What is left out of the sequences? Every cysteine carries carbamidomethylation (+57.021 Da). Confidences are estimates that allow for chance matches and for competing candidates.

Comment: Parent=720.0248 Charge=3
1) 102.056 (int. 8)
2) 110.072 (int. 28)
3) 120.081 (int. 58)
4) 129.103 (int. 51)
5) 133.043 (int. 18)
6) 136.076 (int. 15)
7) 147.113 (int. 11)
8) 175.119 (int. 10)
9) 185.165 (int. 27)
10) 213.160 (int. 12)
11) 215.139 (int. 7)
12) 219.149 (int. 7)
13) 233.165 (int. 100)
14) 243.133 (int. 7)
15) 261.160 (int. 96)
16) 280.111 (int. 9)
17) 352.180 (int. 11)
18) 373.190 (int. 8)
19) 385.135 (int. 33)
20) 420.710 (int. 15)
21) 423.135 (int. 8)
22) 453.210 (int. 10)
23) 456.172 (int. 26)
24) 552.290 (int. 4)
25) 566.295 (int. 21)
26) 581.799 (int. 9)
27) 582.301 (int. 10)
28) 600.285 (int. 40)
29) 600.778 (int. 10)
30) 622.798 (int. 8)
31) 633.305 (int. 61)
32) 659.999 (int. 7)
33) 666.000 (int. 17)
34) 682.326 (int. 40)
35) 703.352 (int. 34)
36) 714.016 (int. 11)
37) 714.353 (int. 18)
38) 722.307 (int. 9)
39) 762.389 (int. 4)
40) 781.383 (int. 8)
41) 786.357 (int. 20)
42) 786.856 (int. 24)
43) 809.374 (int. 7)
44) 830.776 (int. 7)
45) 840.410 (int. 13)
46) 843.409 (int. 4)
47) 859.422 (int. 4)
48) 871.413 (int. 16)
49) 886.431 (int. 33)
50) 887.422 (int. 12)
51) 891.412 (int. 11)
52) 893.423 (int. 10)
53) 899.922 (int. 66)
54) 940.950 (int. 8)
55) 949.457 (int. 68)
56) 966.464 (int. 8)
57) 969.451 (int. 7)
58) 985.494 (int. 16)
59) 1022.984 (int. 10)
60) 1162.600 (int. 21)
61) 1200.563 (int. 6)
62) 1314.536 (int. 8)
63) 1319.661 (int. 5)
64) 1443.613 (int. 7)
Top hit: LFVGGIKEDTEEHHLRDY (uncertain); or IFVGGIKEDTEEHHLRDY (uncertain)
Observed mass: 2157.053 Da
Peak assignments (best match):
233.165 → a2
261.160 → b2
949.457 → y16²⁺
899.922 → y15²⁺
633.305 → y16³⁺
120.081 → immonium F
600.285 → y15³⁺
682.326 → y17³⁺
703.352 → y5
110.072 → immonium H
786.856 → y12²⁺ iso1
566.295 → y4
786.357 → y12²⁺
714.353 → p-NH3³⁺
871.413 → y14²⁺
420.710 → y6²⁺
136.076 → immonium Y
840.410 → y6
891.412 → y15-NH3²⁺
714.016 → p-H2O³⁺
352.180 → y5²⁺
453.210 → y3
1022.984 → y17²⁺
722.307 → y11²⁺
102.056 → immonium E
940.950 → y16-NH3²⁺
969.451 → y7
1443.613 → y11

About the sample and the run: The sample analysed here came from Homo sapiens. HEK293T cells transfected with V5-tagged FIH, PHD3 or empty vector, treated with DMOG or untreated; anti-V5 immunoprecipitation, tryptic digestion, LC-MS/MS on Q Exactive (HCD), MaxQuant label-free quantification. The sample: strain: HEK293T; medium: DMEM with 10% fetal calf serum and 2 mM glutamine; method: Q Exactive, HCD, label-free. Fragmentation method: HCD.